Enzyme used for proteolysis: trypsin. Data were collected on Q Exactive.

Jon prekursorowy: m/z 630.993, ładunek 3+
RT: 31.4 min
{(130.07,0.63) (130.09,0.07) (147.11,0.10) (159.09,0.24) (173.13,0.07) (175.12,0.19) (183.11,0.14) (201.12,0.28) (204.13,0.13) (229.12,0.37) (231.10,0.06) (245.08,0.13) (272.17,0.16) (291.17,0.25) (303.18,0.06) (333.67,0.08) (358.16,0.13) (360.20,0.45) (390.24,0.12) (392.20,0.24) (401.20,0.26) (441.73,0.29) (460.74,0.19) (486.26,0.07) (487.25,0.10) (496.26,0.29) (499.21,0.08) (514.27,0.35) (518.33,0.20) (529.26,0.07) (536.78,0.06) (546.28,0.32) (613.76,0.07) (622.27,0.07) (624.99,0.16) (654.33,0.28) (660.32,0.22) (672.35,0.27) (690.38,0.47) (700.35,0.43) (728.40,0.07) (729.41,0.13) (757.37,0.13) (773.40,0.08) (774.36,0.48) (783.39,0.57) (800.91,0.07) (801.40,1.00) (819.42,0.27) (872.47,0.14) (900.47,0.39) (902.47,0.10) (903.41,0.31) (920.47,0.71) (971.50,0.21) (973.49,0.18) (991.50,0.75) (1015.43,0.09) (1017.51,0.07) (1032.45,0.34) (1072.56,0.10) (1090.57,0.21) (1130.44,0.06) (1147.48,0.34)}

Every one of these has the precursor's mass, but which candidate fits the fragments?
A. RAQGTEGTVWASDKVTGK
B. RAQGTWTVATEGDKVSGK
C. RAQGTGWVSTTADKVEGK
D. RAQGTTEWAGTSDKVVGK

Option B. Count the b and y ions that match: 8 for A, 22 for B, 4 for C and 3 for D.

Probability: 99%
Annotated peaks: 130.09 is y1-NH3, 147.11 is y1, 159.09 is immonium W, 173.13 is int TV-CO, 183.11 is int TV-H2O, 201.12 is int TV, 204.13 is y2, 231.10 is int TE, 291.17 is y3, 390.24 is y4, 392.20 is b7-H2O^2+, 401.20 is b7^2+, 441.73 is b8-H2O^2+, 460.74 is y9^2+, 486.26 is b9^2+, 487.25 is y10-H2O^2+, 496.26 is y10^2+, 514.27 is b5, 518.33 is y5, 536.78 is b10^2+, 624.99 is prec-H2O^3+, 690.38 is y7, 700.35 is b6, 773.40 is a7, 783.39 is b7-H2O, 800.91 is b15^2+, 801.40 is b7, 819.42 is y8, 872.47 is a8, 900.47 is b8, 902.47 is y9-H2O, 920.47 is y9, 971.50 is b9, 973.49 is y10-H2O, 991.50 is y10, 1072.56 is b10, 1090.57 is y11
Likely also present: LDEENNWGQR [z=2] - 175.12 is y1, 229.12 is b2, 303.18 is y2, 358.16 is b3, 360.20 is y3, 546.28 is y4, 660.32 is y5, 774.36 is y6, 903.41 is y7, 1032.45 is y8, 1147.48 is y9